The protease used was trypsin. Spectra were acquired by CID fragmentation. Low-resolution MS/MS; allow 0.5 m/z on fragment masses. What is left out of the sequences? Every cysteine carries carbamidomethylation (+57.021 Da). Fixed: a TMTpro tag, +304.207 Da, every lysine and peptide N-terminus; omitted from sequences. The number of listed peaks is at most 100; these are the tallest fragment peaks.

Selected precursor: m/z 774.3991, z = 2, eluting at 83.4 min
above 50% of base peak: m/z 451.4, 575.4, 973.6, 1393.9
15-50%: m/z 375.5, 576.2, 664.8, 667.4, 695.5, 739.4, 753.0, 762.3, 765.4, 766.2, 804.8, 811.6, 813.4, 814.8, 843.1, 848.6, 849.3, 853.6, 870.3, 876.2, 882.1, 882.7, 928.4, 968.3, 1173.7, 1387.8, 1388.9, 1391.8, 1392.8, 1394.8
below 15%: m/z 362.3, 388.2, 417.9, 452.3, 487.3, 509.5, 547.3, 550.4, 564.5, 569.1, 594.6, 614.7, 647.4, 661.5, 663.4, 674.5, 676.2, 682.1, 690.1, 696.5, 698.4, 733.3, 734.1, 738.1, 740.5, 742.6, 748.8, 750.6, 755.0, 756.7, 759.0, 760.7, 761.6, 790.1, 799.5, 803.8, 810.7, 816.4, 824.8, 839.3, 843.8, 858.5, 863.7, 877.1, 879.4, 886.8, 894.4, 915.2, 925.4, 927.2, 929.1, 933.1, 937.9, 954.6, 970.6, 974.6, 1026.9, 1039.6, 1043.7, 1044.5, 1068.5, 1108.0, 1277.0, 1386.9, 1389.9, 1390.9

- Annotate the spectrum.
  y3 375.5, y5 575.4, y7 853.6, y8 1039.6, b1 362.3, b2 509.5, b3 695.5, b4 858.5, b5 973.6, b7 1173.7, y4-NH3 487.3, a3 667.4, prec-H2O 2+ 765.4, b3 13C 696.5, b5 13C 974.6

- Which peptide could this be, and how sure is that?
  GFWYDAEISR [near certain]

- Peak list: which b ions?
  b1, b2, b3, b4, b5 and b7.

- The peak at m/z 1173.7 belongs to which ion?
  m/z 1173.7 corresponds to b7, i.e. the first 7 residues (GFWYDAE), charge 1+.

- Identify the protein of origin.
  E3 ubiquitin-protein ligase UHRF1 (UHRF1, Q96T88), residues 236 to 245.